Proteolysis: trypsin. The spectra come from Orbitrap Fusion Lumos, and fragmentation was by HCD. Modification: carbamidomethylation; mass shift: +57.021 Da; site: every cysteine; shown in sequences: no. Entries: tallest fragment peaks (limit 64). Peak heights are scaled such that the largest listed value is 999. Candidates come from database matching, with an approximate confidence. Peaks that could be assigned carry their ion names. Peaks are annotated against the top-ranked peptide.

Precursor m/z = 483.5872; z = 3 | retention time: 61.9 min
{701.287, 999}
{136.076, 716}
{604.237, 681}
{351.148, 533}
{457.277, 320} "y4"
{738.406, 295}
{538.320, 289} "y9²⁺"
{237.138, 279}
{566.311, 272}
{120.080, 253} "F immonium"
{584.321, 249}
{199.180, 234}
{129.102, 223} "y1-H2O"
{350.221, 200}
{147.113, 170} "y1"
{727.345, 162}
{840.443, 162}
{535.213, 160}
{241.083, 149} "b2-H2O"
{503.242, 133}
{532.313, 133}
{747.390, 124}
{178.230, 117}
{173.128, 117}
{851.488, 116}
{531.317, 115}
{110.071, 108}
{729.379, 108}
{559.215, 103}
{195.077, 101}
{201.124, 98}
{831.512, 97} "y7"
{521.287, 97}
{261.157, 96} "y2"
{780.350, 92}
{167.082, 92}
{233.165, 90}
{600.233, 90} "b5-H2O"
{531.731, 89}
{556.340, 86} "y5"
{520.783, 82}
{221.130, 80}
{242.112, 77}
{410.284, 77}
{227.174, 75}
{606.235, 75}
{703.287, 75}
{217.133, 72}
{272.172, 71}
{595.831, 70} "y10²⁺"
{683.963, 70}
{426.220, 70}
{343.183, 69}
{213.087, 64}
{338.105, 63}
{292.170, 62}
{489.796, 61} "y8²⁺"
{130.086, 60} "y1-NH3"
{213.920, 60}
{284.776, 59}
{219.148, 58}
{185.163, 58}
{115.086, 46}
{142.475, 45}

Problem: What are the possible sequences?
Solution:
  EEDPFFKVPVNK [99%]